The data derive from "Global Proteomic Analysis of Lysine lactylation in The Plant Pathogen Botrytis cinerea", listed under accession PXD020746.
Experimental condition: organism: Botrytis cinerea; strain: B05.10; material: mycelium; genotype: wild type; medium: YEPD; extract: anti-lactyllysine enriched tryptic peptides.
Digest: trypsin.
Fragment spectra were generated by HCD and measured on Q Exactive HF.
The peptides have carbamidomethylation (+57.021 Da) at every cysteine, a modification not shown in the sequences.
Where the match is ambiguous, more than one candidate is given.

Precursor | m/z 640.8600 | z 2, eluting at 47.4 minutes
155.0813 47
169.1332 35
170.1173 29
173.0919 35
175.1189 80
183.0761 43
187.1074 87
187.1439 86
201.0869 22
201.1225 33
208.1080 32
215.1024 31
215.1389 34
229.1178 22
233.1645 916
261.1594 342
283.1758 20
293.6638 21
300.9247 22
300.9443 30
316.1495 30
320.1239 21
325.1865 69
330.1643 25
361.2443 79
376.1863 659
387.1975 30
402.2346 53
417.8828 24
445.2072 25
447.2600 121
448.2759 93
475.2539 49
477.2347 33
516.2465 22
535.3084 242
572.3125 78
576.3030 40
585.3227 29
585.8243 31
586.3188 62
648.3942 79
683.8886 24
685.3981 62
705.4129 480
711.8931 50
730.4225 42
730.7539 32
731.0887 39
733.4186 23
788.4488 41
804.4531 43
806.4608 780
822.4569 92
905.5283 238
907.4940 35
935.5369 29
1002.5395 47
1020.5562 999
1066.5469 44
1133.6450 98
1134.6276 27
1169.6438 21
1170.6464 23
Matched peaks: 187.1074 is int. DV-CO, 201.1225 is int. VT, 215.1024 is int. DV, 215.1389 is y(1)-H2O, 229.1178 is int. LD, 233.1645 is a(2), 261.1594 is b(2), 316.1495 is int. DVT, 361.2443 is y(2), 376.1863 is b(3), 447.2600 is a(4), 448.2759 is y(3), 475.2539 is b(4), 535.3084 is y(4), 576.3030 is b(5), 648.3942 is y(5), 705.4129 is y(6), 788.4488 is y(7)-H2O, 806.4608 is y(7), 905.5283 is y(8), 1002.5395 is y(9)-H2O, 1020.5562 is y(9), 1133.6450 is y(10)
Candidate sequences:
- FLDVTGLSSKK(+86.04), probability 45%
- FLDVTGLSSK(+86.04)K, probability 45%
Neutral mass: 1279.705 Da